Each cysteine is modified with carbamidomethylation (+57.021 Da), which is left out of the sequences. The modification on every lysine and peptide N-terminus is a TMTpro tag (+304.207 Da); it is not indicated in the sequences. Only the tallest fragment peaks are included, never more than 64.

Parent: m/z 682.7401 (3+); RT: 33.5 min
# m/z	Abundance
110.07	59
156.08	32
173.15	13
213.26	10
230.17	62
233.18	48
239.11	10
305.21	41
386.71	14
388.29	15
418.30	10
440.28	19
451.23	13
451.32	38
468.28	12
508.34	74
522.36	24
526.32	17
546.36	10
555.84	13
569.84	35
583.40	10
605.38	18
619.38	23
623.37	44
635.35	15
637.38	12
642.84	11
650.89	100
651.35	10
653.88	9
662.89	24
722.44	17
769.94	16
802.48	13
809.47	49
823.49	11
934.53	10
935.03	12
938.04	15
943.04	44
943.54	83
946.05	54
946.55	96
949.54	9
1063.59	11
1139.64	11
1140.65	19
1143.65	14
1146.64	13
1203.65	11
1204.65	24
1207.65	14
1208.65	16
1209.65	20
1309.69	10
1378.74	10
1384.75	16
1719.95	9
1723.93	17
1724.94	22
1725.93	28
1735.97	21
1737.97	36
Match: KGE(+14.02)NSVSVDGK (very likely)
Modified residues: methylation on E3
Error: +2.3 ppm
Matched intensity: 25%
Backbone bonds with an ion: 8 of 10
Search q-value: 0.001
Order taken from the database: G2-N4
Explained peaks:
451.32	y(1)
508.34	y(2)
623.37	y(3)
722.44	y(4)
809.47	y(5)
1309.69	y(10)
526.32	b(4)^2
569.84	b(5)^2
619.38	b(6)^2
662.89	b(7)^2
769.94	b(9)^2
653.88	b(7)-18^2
305.21	cleaved tag

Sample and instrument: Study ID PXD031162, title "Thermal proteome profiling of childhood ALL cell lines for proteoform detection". In terms of species, the sample is from Homo sapiens. Conditions of this sample: material: cells; health: childhood B cell precursor acute lymphoblastic leukemia; extract: soluble protein after heat treatment; fraction: 55. The peptides result from digestion with trypsin. Acquisition details: instrument Q Exactive HF, fragmentation HCD.